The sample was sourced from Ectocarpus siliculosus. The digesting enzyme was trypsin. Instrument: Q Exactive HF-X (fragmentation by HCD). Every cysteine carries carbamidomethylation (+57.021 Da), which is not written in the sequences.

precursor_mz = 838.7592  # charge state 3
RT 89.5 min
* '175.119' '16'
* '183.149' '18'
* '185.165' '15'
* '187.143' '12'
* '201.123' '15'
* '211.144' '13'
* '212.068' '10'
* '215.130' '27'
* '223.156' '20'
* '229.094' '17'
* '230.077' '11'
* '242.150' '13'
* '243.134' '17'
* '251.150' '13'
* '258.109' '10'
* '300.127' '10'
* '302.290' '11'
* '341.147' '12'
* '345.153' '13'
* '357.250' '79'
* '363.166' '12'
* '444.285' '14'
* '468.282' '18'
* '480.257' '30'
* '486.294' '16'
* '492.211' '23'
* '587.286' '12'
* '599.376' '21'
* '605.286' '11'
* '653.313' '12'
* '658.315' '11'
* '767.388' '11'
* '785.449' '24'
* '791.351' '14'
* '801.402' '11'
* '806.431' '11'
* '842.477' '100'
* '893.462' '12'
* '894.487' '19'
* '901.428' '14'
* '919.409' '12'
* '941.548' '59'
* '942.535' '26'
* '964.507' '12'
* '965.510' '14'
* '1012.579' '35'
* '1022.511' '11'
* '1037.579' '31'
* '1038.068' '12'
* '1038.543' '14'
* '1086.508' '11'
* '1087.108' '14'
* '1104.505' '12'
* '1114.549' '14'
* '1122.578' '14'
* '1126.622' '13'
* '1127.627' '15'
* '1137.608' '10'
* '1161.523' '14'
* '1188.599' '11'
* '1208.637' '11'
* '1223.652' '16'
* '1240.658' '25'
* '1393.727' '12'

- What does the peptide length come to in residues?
  24 amino acid residues.

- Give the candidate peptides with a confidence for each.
  FSQELADGANAGLNNAVGWLEPIK
Confidence: very high, 99%

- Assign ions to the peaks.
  {"183.149": "internal PI-CO", "211.144": "internal PI", "229.094": "internal NN", "242.150": "internal AGL", "243.134": "internal EL", "258.109": "internal QE", "345.153": "b3-H2O", "357.250": "y3", "363.166": "b3", "468.282": "y4-H2O", "486.294": "y4", "492.211": "b4", "587.286": "b5-H2O", "599.376": "y5", "605.286": "b5", "658.315": "b6-H2O", "785.449": "y6", "791.351": "b7", "842.477": "y7", "919.409": "b9", "941.548": "y8", "1012.579": "y9", "1104.505": "b11", "1126.622": "y10", "1127.627": "y10 iso1", "1161.523": "b12", "1223.652": "y11-NH3", "1240.658": "y11", "1393.727": "y13-NH3"}

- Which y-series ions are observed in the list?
  y3, y4, y5, y6, y7, y8, y9, y10 and y11.

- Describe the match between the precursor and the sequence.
  Error in ppm: +0.3 (calculated m/z 838.7590).